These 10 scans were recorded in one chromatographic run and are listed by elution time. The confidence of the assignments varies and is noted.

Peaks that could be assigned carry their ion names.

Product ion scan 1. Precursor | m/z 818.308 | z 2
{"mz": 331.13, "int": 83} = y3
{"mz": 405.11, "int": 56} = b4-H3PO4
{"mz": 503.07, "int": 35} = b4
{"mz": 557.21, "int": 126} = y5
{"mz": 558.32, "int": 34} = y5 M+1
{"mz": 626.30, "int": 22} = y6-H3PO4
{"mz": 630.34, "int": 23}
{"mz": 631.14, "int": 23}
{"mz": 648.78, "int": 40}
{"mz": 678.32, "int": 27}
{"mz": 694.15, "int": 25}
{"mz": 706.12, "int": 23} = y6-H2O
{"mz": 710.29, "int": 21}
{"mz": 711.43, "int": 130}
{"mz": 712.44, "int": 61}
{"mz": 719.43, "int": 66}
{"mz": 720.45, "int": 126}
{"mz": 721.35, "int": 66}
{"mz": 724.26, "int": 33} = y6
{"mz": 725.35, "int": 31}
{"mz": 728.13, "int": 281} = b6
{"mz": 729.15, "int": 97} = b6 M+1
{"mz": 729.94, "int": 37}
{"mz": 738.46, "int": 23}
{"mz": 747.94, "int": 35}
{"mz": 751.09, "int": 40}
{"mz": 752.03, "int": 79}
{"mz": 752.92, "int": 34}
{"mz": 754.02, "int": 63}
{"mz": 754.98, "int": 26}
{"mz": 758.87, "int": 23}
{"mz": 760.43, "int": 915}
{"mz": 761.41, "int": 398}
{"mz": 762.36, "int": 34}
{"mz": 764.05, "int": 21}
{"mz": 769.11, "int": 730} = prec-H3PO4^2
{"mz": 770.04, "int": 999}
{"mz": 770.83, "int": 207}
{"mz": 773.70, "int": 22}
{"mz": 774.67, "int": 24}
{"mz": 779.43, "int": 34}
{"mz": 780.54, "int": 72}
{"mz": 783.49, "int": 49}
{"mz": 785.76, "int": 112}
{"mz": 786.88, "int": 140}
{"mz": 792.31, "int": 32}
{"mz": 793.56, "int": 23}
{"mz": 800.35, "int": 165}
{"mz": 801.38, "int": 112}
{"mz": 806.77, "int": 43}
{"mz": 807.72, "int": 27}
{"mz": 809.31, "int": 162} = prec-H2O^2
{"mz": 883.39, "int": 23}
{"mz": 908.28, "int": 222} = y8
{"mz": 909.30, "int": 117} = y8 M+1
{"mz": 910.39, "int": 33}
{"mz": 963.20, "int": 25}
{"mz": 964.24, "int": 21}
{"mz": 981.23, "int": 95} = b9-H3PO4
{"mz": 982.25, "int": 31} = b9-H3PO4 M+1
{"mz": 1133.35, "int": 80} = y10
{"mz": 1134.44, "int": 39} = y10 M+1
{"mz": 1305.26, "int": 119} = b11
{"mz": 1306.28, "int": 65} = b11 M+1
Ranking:
1. (pyro)-QSHS(ph)PQPSS(ph)PEPSK, probability 85%
2. (pyro)-QS(ph)HSPQPSS(ph)PEPSK, probability 10%
Positional isomers that this scan does not fully resolve.
Matched intensity: 35%; Bonds covered: 5 of 13; From protein: Junctophilin-1 (Jph1, Q9ET80); Protein positions: 472-485; Organism: Mus musculus

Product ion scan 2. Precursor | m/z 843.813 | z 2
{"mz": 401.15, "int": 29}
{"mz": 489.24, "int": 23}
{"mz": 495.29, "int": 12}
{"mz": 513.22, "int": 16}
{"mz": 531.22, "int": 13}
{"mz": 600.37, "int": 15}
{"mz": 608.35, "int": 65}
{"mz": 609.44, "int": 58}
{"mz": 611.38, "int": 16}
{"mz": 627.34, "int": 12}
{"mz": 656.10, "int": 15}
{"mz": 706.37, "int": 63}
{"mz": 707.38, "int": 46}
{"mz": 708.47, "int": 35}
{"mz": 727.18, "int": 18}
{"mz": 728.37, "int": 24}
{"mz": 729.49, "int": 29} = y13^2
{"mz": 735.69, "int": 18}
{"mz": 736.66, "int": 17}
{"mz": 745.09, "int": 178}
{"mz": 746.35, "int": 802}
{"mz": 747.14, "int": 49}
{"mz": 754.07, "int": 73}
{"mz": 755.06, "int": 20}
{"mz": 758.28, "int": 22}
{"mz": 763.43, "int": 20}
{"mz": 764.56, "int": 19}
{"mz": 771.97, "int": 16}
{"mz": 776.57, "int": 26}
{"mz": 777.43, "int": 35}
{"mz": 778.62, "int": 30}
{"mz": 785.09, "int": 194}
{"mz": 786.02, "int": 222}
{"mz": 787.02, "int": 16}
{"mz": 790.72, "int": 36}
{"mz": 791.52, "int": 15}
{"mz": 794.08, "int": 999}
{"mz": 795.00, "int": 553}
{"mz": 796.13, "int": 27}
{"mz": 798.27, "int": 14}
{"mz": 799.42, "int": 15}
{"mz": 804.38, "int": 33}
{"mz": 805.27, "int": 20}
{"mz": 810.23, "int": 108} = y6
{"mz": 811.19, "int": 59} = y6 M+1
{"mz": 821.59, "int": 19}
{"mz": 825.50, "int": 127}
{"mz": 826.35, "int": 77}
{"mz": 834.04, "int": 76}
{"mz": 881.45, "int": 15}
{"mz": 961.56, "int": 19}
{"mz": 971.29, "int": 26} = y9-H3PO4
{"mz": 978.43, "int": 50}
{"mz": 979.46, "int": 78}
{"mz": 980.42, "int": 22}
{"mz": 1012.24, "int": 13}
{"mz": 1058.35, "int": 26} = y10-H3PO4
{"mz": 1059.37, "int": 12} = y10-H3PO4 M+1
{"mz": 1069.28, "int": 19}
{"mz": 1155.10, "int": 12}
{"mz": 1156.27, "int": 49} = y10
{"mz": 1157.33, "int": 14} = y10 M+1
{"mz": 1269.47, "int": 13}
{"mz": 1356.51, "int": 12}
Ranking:
1. ASATSLSGSDS(ph)ET(ph)EGK, probability 55%
2. ASATSLSGS(ph)DSET(ph)EGK, probability 20%
3. ASATSLSGS(ph)DS(ph)ETEGK, probability 10%
Positional isomers that this scan does not fully resolve.

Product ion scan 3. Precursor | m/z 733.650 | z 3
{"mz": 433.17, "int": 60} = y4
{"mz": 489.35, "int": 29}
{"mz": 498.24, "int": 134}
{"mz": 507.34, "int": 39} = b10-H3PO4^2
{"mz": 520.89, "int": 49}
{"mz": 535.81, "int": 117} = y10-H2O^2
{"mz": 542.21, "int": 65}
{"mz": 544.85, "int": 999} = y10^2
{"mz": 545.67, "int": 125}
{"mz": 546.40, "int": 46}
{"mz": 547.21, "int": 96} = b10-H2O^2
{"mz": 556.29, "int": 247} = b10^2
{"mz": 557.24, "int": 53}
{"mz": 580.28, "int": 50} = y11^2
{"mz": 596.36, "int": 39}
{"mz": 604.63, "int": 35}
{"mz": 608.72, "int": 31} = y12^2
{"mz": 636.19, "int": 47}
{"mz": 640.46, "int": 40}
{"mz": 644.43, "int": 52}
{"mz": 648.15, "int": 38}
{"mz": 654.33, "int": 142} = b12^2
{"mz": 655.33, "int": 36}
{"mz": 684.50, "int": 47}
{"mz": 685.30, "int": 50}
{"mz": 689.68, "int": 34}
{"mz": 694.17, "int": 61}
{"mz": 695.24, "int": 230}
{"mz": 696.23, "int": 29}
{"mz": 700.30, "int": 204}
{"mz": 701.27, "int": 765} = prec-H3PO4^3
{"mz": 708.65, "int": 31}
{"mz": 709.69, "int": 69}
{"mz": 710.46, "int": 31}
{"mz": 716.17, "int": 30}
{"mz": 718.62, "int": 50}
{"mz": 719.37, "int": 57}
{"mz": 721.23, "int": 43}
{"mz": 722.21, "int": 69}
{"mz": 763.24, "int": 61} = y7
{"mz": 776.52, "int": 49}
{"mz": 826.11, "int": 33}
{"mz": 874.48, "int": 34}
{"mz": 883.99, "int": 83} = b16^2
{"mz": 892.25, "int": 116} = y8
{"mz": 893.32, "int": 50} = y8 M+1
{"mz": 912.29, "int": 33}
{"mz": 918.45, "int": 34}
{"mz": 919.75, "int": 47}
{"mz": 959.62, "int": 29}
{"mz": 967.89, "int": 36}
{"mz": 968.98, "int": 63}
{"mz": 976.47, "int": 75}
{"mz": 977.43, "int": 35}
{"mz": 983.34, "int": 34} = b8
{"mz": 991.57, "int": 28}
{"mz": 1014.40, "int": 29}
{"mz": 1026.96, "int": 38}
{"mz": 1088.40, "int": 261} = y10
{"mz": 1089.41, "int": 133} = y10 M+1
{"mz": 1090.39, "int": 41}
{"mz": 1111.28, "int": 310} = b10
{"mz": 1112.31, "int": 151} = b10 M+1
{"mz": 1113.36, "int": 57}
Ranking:
1. WAS(ph)SREDAGAPVEDSQGQTK, probability 55%
2. WASS(ph)REDAGAPVEDSQGQTK, probability 45%
Positional isomers that this scan does not fully resolve.
From protein: Secretogranin-1 (Chgb, P16014); Protein positions: 97-116; Organism: Mus musculus

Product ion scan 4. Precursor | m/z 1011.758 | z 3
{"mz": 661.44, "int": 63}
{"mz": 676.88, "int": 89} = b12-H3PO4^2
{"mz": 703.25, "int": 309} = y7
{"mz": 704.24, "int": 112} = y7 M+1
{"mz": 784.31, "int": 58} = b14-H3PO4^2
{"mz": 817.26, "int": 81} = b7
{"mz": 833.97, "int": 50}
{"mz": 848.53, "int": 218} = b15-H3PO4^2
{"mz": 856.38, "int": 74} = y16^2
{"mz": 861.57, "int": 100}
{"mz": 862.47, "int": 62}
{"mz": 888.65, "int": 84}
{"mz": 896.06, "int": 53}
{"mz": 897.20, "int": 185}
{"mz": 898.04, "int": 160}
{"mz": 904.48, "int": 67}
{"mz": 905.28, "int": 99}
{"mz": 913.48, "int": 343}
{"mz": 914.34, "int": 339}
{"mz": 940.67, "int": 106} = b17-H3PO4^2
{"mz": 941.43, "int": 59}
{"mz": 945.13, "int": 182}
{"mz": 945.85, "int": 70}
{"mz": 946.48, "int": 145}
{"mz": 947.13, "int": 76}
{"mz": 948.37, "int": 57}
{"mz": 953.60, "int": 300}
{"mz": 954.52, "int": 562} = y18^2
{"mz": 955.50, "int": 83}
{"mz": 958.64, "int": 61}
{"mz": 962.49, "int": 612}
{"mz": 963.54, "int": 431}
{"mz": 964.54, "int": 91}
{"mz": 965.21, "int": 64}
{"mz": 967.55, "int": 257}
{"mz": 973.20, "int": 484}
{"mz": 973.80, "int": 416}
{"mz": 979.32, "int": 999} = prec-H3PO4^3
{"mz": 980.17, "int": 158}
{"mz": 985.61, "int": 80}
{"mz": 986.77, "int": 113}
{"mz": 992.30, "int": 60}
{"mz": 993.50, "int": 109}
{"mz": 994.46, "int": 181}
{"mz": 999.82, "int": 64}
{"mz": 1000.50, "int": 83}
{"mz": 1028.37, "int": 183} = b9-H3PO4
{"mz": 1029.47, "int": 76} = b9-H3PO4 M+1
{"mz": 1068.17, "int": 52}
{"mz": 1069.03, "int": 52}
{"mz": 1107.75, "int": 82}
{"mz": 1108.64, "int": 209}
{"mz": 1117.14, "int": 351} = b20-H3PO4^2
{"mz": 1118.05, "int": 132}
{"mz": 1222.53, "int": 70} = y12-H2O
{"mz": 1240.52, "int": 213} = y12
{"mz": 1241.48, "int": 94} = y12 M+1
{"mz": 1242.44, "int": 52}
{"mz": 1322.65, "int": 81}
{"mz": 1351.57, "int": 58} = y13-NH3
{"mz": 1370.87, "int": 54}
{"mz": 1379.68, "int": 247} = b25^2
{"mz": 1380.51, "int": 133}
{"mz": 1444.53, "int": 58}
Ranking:
1. (ac)-MEEGGRDKT(ph)PVQSQQPSATT(ph)PSGADEK, probability 50%
2. (ac)-MEEGGRDKT(ph)PVQSQQPS(ph)ATTPSGADEK, probability 20%
3. (ac)-MEEGGRDKTPVQS(ph)QQPSATT(ph)PSGADEK, probability 10%
4. (ac)-MEEGGRDKT(ph)PVQSQQPSAT(ph)TPSGADEK, probability 10%
Positional isomers that this scan does not fully resolve.
From protein: 26S proteasome non-ATPase regulatory subunit 2 (Psmd2, Q8VDM4); Protein positions: 1-27; Organism: Mus musculus

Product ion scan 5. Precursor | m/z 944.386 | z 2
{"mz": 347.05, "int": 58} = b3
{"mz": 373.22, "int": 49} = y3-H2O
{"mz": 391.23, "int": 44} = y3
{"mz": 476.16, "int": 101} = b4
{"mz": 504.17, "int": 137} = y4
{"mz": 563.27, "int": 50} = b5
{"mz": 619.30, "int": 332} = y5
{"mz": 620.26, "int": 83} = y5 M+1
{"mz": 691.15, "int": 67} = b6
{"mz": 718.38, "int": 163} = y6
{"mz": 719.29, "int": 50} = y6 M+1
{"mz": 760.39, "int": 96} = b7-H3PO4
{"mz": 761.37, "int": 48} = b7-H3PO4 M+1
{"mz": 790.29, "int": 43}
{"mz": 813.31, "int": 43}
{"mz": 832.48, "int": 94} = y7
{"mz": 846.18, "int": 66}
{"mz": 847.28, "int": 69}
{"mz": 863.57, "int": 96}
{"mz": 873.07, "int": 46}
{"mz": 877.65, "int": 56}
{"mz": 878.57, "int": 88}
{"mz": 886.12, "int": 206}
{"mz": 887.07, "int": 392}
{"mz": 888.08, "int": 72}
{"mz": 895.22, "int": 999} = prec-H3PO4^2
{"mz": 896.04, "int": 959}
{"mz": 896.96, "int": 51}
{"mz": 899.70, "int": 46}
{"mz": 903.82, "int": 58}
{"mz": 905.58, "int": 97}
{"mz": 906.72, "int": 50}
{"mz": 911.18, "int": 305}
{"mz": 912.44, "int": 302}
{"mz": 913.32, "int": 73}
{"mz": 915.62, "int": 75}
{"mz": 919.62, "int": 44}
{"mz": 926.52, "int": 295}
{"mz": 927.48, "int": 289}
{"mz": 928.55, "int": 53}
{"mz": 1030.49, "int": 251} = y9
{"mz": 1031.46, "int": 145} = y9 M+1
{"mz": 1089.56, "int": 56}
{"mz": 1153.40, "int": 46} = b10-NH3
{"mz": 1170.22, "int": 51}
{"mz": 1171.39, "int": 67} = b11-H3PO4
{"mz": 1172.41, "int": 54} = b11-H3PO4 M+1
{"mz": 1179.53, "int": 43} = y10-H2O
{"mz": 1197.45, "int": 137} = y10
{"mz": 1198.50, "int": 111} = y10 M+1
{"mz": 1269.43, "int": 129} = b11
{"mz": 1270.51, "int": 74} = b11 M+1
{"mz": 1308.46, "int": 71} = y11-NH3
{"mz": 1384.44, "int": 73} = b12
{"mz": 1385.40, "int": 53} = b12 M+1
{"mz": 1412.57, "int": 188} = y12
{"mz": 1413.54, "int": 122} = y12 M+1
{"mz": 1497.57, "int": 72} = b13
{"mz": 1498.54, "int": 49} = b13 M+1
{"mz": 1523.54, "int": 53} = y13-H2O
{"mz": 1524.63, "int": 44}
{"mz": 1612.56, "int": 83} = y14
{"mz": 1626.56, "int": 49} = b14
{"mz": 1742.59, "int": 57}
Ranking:
1. M(ox)QAESQS(ph)PTNVDLEDK, probability 99%
Matched intensity: 51%; Bonds covered: 12 of 15; From protein: 182 kDa tankyrase-1-binding protein (Tnks1bp1, P58871); Protein positions: 1057-1072; Organism: Mus musculus

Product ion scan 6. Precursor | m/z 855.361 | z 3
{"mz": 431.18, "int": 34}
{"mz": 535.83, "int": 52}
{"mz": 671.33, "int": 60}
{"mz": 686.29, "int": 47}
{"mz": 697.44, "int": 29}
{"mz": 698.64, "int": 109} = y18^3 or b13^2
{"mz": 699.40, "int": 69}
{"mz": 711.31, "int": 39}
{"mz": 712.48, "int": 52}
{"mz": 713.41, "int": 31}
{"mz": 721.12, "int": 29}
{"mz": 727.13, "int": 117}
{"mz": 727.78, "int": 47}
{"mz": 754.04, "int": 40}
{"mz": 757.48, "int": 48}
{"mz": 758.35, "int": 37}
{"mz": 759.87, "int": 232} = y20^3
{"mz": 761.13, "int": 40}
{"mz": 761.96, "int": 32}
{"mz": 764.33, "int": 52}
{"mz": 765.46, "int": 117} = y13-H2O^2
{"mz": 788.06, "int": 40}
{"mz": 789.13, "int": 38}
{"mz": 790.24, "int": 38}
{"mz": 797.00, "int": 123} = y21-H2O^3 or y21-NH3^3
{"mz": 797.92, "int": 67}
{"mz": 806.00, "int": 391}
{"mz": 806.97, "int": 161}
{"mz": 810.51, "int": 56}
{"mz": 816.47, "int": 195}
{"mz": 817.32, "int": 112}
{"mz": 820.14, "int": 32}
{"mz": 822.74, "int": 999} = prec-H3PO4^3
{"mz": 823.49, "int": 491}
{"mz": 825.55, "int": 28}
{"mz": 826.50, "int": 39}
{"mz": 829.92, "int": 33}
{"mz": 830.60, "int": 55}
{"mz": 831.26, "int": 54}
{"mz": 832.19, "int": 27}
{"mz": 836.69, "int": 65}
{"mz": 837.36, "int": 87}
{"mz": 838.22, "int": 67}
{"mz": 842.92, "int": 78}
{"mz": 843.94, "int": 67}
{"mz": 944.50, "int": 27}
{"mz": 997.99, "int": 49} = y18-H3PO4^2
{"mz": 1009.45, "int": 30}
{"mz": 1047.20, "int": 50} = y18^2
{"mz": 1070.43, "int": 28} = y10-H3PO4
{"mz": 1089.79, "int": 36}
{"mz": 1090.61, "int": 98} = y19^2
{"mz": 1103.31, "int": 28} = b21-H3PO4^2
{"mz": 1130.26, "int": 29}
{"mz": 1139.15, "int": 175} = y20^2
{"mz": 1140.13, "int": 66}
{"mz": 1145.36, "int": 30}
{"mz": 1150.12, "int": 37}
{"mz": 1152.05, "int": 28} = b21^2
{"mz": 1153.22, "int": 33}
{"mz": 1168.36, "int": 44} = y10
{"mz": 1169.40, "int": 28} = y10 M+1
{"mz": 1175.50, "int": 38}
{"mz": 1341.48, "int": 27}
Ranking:
1. TGEPSPPHDVLHEPPDTVS(ph)DDDK, probability 55%
2. TGEPSPPHDVLHEPPDT(ph)VSDDDK, probability 35%
Positional isomers that this scan does not fully resolve.
From protein: RalA-binding protein 1 (Ralbp1, Q62172); Protein positions: 44-66; Organism: Mus musculus

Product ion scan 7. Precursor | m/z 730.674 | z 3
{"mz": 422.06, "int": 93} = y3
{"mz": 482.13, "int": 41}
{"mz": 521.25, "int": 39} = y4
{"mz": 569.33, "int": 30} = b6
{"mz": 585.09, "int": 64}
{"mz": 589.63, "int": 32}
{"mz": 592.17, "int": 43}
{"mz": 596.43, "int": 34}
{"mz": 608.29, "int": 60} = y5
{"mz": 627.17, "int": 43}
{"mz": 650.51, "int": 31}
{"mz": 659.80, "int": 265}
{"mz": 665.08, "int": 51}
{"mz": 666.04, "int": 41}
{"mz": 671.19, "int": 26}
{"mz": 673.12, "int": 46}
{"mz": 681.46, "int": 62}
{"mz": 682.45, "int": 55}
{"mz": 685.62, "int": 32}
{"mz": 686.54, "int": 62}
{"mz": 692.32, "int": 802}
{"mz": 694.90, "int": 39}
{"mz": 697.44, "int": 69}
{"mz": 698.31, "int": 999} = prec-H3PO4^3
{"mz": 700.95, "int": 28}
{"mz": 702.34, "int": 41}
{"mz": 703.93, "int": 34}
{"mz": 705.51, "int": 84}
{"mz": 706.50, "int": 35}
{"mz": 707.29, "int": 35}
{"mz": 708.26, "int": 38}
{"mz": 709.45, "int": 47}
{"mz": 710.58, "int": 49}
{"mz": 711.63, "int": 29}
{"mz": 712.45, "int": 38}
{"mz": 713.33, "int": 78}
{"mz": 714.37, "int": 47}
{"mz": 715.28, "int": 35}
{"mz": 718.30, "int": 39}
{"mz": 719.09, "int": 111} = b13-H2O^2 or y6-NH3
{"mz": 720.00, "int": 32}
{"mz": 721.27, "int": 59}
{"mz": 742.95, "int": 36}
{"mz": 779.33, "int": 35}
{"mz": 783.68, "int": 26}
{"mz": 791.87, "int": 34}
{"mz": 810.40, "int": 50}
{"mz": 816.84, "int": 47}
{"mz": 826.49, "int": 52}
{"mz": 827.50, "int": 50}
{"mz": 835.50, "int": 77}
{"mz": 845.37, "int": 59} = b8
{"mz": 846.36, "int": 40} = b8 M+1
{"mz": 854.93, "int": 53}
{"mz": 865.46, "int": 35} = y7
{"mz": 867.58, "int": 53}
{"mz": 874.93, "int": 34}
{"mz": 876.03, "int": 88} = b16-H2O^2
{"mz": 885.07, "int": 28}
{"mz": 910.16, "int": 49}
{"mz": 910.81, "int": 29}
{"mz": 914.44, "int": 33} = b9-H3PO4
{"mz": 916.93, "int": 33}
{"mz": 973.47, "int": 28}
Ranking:
1. LPTAVSLYS(ph)PTDEQSVM(ox)QK, probability 95%
Matched intensity: 32%; Bonds covered: 6 of 18; From protein: Protein piccolo (Pclo, Q9QYX7); Protein positions: 1821-1839; Organism: Mus musculus

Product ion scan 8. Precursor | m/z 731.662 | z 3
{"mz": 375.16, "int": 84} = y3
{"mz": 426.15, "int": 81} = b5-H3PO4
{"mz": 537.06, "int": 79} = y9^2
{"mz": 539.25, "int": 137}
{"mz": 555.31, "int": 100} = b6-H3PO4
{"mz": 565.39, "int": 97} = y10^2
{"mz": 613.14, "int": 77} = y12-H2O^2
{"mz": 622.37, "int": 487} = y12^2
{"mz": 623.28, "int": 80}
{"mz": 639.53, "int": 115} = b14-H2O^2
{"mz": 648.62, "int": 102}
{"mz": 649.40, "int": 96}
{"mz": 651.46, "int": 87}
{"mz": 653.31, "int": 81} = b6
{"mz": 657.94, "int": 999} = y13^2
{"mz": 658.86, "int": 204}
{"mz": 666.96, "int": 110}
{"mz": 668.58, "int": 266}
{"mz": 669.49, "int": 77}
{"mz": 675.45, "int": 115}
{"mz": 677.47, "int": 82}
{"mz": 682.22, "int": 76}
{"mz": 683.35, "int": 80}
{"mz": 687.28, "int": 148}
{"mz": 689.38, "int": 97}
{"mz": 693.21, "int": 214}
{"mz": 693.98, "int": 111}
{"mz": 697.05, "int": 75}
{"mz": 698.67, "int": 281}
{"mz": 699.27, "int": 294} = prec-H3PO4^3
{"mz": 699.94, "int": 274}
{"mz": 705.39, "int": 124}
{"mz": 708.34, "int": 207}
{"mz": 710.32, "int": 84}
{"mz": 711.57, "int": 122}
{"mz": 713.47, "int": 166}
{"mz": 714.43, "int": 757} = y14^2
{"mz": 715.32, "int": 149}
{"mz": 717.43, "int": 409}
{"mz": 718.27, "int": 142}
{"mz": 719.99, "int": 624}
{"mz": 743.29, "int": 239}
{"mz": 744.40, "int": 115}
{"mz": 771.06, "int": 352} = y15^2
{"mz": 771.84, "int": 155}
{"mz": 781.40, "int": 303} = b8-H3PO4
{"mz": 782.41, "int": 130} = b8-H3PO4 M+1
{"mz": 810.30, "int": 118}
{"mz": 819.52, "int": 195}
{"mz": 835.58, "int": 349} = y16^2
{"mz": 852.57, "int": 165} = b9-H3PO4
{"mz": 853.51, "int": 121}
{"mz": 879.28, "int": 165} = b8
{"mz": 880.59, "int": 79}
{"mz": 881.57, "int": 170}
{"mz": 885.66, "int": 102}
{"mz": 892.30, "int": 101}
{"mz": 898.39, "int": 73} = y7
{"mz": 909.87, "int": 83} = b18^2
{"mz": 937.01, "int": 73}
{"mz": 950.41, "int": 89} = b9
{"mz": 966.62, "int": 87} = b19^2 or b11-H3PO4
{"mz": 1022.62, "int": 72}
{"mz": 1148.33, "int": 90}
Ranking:
1. SGS(ph)IVELLAGGGSSC(cam)S(ph)PVLSR, probability 45%
2. SGS(ph)IVELLAGGGSSC(cam)SPVLS(ph)R, probability 20%
3. S(ph)GSIVELLAGGGSSC(cam)S(ph)PVLSR, probability 20%
4. S(ph)GSIVELLAGGGSSC(cam)SPVLS(ph)R, probability 10%
Positional isomers that this scan does not fully resolve.
From protein: Huntingtin (Htt, P42859); Protein positions: 396-416; Organism: Mus musculus

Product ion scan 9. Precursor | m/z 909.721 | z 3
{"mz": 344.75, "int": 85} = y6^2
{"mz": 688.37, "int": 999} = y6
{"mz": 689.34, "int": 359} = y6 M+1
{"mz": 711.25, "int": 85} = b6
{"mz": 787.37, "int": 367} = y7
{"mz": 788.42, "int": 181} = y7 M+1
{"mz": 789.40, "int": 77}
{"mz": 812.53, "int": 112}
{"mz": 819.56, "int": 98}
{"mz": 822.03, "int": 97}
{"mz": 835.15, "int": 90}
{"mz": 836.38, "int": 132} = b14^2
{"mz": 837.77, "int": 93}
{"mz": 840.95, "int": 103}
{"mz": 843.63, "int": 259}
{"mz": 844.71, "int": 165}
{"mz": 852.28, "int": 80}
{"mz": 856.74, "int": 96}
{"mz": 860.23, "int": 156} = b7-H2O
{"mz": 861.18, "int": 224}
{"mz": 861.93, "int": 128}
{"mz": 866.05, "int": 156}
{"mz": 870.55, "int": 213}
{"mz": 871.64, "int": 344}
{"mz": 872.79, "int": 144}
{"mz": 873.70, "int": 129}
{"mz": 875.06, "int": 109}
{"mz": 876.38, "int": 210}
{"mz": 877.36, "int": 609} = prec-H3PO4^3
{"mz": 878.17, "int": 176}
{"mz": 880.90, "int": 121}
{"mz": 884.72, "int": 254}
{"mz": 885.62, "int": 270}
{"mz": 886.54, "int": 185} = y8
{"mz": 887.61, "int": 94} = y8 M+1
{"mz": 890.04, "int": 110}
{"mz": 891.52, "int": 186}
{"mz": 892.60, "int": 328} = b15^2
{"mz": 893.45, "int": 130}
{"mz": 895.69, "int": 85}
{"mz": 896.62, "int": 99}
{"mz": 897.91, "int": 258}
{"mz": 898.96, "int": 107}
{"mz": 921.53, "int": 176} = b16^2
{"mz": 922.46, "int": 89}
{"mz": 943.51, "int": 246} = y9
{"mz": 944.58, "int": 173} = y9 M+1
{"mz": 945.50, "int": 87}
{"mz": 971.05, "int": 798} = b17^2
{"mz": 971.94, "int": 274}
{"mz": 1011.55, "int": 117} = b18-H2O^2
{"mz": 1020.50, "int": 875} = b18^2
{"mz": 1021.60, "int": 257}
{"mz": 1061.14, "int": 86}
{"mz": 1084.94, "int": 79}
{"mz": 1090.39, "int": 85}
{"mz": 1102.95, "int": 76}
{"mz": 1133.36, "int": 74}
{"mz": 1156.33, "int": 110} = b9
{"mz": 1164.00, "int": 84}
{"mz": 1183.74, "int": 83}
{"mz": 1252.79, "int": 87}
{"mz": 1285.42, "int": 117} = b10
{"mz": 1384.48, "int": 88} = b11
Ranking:
1. ISDS(ph)DIS(ph)DYEVDDGIGVVPPVGYR, probability 35%
2. IS(ph)DSDIS(ph)DYEVDDGIGVVPPVGYR, probability 35%
3. IS(ph)DS(ph)DISDYEVDDGIGVVPPVGYR, probability 15%
Positional isomers that this scan does not fully resolve.
From protein: Regulating synaptic membrane exocytosis protein 1 (Rims1, Q99NE5); Protein positions: 739-762; Organism: Mus musculus

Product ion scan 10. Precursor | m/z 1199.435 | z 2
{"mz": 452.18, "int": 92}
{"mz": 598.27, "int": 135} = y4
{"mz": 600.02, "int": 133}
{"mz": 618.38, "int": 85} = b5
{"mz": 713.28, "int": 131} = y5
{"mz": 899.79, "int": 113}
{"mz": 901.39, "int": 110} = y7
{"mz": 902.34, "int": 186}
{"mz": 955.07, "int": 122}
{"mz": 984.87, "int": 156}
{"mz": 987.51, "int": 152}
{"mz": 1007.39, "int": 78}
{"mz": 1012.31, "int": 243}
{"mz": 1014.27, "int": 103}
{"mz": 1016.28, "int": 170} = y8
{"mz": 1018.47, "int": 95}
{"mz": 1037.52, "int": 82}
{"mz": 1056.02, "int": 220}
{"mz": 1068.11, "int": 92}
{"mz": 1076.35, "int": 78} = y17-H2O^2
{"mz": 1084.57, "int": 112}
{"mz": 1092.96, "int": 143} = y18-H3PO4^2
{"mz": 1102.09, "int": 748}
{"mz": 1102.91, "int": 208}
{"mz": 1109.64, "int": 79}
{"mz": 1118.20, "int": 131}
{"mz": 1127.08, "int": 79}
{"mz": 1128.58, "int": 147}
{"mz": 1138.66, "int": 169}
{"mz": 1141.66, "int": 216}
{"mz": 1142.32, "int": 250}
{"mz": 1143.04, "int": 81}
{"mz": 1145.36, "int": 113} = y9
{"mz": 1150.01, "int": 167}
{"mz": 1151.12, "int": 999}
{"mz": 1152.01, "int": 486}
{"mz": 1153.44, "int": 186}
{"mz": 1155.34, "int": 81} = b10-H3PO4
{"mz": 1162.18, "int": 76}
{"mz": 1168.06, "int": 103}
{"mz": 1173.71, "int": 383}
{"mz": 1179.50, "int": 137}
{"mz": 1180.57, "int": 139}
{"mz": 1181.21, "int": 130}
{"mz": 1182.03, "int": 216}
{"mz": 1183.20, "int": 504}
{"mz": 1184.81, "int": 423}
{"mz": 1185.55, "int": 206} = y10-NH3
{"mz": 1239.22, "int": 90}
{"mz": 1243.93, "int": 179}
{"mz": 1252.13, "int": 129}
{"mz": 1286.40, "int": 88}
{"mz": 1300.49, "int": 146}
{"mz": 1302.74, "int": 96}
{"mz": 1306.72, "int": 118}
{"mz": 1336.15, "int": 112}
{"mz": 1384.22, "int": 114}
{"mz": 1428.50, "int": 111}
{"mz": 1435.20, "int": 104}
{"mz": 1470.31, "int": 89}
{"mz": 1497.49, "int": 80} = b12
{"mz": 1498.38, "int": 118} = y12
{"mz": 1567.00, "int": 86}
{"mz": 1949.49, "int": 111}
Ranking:
1. DLFELDS(ph)S(ph)EGEDSTDFFER, probability 98%
Matched intensity: 13%; Bonds covered: 7 of 18; From protein: Nucleolar complex protein 2 homolog (Noc2l, Q9WV70); Protein positions: 667-685; Organism: Mus musculus

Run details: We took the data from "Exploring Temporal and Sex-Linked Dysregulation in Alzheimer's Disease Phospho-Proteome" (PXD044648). Origin (species): Mus musculus. Global hippocampal phosphoproteome profiling of the 5XFAD familial Alzheimer's disease mouse model versus wild-type mice across three ages (three, six and nine months) with equal numbers of males and females. These runs belong to the nine-month time point. The sample: material: hippocampus; time: 9 months of age; extract: TiO2-enriched phosphopeptides. Protease for the digest: trypsin. The spectra come from LTQ Orbitrap Elite, and fragmentation was by CID. Expect fragment mass errors of up to 0.5 m/z.